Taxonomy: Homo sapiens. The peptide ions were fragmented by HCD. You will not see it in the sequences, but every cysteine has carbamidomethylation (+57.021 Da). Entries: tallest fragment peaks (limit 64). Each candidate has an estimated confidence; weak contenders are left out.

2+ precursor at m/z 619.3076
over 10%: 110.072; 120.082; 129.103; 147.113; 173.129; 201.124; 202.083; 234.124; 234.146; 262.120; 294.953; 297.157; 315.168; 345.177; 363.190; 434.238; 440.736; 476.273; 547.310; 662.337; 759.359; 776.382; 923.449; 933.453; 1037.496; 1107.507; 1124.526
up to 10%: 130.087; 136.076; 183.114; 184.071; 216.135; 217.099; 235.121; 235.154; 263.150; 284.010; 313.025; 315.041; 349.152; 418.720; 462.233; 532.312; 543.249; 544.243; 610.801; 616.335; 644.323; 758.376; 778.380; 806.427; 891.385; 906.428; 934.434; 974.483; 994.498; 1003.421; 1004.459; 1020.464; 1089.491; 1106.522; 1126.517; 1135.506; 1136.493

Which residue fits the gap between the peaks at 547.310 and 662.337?
gap=115.027; residue=asparagine (N) with deamidation; residue mass=115.027

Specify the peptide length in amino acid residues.
The peptide has 11 residues.

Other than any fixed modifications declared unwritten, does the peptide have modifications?
Yes, this peptide has deamidation on N6.

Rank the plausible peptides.
- ISNFNN[Deamidated]ALESK - 98%

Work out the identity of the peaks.
120.082 -> F immonium, 129.103 -> y1-H2O, 130.087 -> y1-NH3, 147.113 -> y1, 173.129 -> a2, 183.114 -> b2-H2O, 184.071 -> int SN-H2O, 201.124 -> b2, 202.083 -> int SN, 216.135 -> y2-H2O, 234.124 -> int NF-CO, 234.146 -> y2, 262.120 -> int NF, 297.157 -> b3-H2O, 315.168 -> b3, 345.177 -> y3-H2O, 349.152 -> int SNF, 363.190 -> y3, 434.238 -> a4, 462.233 -> b4, 476.273 -> y4, 547.310 -> y5, 610.801 -> precursor-NH3^2, 644.323 -> y6-H2O, 662.337 -> y6, 758.376 -> y7-H2O, 759.359 -> y7-NH3, 776.382 -> y7, 906.428 -> y8-NH3, 923.449 -> y8, 1020.464 -> y9-NH3, 1037.496 -> y9, 1106.522 -> y10-H2O, 1107.507 -> y10-NH3, 1124.526 -> y10

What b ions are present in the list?
b2, b3 and b4.

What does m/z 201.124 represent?
m/z 201.124 is b2: the first 2 residues (IS), charge 1+.

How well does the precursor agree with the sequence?
The theoretical m/z is 619.3066, which gives an error of +1.6 ppm.

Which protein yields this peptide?
PDZ and LIM domain protein 1 (PDLIM1, O00151), residues 156 to 166.